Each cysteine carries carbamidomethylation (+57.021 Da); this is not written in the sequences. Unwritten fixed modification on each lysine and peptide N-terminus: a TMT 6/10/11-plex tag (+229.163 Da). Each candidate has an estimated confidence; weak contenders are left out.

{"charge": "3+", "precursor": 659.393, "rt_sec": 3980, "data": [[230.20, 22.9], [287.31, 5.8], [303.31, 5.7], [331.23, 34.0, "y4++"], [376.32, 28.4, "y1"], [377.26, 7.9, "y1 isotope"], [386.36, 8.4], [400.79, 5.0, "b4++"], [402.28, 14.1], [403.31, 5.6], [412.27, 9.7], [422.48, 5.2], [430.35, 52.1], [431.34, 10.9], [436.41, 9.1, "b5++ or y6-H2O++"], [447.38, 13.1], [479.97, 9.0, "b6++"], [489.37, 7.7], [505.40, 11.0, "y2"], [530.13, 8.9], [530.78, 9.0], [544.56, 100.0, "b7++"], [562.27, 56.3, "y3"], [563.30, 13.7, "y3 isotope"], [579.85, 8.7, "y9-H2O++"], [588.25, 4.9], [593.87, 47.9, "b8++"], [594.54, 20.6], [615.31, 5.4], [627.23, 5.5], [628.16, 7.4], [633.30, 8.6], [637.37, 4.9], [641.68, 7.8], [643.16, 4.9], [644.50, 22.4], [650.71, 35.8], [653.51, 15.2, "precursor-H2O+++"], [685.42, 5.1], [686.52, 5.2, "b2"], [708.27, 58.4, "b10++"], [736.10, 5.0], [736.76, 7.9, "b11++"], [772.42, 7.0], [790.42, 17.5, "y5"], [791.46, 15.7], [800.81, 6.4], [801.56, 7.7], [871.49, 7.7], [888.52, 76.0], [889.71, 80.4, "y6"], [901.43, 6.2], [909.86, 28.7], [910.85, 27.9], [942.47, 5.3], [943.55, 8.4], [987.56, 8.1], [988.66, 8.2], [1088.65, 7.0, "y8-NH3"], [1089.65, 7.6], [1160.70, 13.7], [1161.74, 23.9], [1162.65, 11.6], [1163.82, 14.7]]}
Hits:
1. KVGGASEVEVGEK (99%)
Modified residues: only the fixed ones | Formula: C78[13C]12H153N18[15N]3O27 | Calculated monoisotopic mass: 1975.1558 Da | Explained intensity: 46% | Backbone bonds with an ion: 9 of 12 | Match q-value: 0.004 | From protein: Chaperonin 60 (PAPYR_10635, B0F464) | Protein positions: 397-409 | Protein's organism: Paratrimastix pyriformis | Measured neutral mass: 1975.157 Da | Termini: one end was not made by the enzyme | Stretches of unproven order: K1-V2, A5-S6

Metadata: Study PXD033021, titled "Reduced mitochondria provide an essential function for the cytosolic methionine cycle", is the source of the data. Organism of origin: Paratrimastix pyriformis. Conditions of this sample: material: cells; tmt channels: differential centrifugation subcellular fractions (LOPIT). Digestion of the proteins employed trypsin. Run on Orbitrap Fusion, fragmented with CID. Fragment tolerance: 0.5 m/z.